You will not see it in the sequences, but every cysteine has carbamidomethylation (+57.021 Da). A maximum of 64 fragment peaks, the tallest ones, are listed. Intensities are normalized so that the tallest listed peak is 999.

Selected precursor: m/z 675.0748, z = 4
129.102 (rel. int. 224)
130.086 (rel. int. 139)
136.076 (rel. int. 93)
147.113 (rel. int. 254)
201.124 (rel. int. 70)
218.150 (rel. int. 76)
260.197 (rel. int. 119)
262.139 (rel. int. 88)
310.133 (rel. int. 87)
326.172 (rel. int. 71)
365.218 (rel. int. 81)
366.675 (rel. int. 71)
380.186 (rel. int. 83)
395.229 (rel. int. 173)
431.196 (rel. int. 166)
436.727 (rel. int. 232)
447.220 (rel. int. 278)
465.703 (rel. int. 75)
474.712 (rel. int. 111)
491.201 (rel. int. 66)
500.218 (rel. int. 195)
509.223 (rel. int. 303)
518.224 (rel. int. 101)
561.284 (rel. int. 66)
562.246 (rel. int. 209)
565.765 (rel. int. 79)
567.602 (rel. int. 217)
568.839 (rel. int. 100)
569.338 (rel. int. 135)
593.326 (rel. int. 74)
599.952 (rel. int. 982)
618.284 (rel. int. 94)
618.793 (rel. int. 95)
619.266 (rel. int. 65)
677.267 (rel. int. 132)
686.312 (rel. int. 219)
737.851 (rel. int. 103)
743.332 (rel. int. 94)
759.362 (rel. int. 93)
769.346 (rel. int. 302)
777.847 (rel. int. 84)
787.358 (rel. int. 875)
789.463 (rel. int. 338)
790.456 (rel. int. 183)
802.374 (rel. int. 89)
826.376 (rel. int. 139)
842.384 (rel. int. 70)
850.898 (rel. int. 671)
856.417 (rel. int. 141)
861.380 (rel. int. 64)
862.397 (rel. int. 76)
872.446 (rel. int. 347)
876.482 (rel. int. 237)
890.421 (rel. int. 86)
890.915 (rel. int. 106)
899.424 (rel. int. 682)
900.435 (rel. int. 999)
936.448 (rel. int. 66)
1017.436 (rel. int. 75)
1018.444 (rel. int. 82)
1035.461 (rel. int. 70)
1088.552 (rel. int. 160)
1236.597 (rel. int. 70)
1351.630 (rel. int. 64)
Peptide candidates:
1) LGERDDTIPPEYRHLLDDN(deam)GQDK	0.98
Formula: C114H177N33O43 | Calculated monoisotopic mass: 2696.2678 Da | Protein's organism: Homo sapiens | Observed mass: 2696.270 Da | Residues the ladder does not order: L1-D6, Y12-D18, G20-Q21
What each peak is: y1-H2O+ 129.102, y1-NH3+ 130.086, Y immonium 136.076, y1+ 147.113, y2+ 262.139, y4+ 447.220, y5+ 562.246, y14+++ 567.602, y15+++ 599.952, b6+ 686.312, y12++ 737.851, a7+ 759.362, b7-H2O+ 769.346, b7+ 787.358, y13++ 802.374, y14-NH3++ 842.384, y14++ 850.898, a8+ 872.446, y15-H2O++ 890.421, y15-NH3++ 890.915, y15++ 899.424, b8+ 900.435

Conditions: Taxonomy: Homo sapiens. The enzyme used for digestion was trypsin. The peptide ions were fragmented by HCD.